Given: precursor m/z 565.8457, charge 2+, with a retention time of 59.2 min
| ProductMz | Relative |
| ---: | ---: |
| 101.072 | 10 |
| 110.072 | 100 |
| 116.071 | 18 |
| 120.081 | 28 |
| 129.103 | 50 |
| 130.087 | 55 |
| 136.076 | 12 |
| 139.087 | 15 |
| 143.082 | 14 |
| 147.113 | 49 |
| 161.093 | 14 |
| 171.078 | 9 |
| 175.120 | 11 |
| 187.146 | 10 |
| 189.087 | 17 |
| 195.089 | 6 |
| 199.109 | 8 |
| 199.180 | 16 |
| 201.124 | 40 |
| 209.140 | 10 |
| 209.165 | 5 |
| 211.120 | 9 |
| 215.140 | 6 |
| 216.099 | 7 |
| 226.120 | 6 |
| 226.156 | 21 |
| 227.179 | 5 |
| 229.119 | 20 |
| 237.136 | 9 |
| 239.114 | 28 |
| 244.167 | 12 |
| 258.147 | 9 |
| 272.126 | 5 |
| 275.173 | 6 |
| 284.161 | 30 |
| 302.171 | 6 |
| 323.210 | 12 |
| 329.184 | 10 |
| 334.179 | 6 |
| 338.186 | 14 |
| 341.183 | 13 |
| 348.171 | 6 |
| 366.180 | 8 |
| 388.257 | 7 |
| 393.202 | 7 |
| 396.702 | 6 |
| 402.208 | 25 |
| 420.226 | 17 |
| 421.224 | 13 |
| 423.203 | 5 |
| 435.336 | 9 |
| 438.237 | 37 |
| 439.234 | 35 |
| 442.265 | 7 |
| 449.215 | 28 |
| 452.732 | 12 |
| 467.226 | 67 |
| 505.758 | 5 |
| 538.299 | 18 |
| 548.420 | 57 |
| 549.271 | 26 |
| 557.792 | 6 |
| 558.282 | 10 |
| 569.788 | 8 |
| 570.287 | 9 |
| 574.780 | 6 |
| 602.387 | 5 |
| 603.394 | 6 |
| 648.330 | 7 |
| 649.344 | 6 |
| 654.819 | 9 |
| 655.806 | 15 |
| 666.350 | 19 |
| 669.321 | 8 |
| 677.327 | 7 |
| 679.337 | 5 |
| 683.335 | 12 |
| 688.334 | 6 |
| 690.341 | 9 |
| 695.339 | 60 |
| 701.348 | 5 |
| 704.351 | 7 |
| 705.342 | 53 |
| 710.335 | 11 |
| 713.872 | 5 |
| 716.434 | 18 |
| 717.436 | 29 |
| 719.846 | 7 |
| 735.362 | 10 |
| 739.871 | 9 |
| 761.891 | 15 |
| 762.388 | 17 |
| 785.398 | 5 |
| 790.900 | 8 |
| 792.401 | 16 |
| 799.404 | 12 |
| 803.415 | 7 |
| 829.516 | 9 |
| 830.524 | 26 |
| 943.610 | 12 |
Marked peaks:
147.113 → y1
275.173 → y2
388.257 → y3
602.387 → y5
716.434 → y6
829.516 → y7
189.087 → b2
302.171 → b3
129.103 → y1-H2O
130.087 → y1-NH3
258.147 → y2-NH3
171.078 → b2-H2O
284.161 → b3-H2O
161.093 → a2
101.072 → imm(Q)
Hits: {"STLINTLLQK": "90%"}
Elemental formula: C50H91N13O16; Theoretical neutral mass: 1129.6707 Da; Protein: Genetic interactor of prohibitins 3, mitochondrial (GEP3, Q08622); Position in protein: 227-236; Taxon: Saccharomyces cerevisiae; Measured neutral mass: 1129.677 Da; Residues the ladder does not order: S1-T2, T6-L7

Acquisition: The biological material was derived from Saccharomyces cerevisiae. Conditions of this sample: material: mitochondria; genotype: wild type; method: Orbitrap Exploris 480, DDA positive mode. The proteins had been digested by trypsin. Fragmentation | HCD.